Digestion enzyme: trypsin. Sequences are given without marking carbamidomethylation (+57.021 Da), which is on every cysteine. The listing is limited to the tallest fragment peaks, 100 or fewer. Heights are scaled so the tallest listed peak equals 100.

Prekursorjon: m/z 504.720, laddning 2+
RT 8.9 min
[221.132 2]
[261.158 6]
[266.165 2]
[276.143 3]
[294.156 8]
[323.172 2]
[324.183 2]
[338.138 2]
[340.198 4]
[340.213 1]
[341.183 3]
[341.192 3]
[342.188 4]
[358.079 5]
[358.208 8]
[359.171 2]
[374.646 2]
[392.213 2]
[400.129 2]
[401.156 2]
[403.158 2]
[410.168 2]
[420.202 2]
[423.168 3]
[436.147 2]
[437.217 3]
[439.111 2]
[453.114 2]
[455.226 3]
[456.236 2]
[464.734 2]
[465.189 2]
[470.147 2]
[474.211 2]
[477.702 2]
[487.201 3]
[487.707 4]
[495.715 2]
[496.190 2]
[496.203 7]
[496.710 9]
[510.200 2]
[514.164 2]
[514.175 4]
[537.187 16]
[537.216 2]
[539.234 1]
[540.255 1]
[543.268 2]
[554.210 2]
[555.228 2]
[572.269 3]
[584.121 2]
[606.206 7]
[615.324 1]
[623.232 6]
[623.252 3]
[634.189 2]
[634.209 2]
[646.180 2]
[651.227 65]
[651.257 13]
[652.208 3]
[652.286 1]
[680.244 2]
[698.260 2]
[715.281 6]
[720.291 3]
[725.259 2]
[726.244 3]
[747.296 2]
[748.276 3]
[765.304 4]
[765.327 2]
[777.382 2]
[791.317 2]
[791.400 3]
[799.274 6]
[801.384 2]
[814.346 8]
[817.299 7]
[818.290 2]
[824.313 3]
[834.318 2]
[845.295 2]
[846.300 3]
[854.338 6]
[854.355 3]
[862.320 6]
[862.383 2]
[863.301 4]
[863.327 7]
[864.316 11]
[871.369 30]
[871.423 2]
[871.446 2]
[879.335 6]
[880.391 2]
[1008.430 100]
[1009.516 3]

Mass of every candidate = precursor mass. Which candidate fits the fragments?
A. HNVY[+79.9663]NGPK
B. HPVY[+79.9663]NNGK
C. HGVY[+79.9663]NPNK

HGVY[+79.9663]NPNK, listed as C.

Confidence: very high
Fragment matches: 261.158 is y2; 358.208 is y3; 715.281 is y5; 814.346 is y6; 871.369 is y7; 294.156 is b3; 537.187 is b4; 651.227 is b5; 748.276 is b6; 374.646 is b6(2+); 862.320 is b7; 340.198 is y3-H2O; 341.183 is y3-NH3; 455.226 is y4-NH3; 698.260 is y5-NH3; 854.338 is y7-NH3; 276.143 is b3-H2O; 634.209 is b5-NH3; 845.295 is b7-NH3; 266.165 is a3; 623.232 is a5; 720.291 is a6; 495.715 is prec-H2O(2+); 496.203 is prec-NH3(2+); 1008.430 is prec; 400.129 is int. GVY[+79.9663]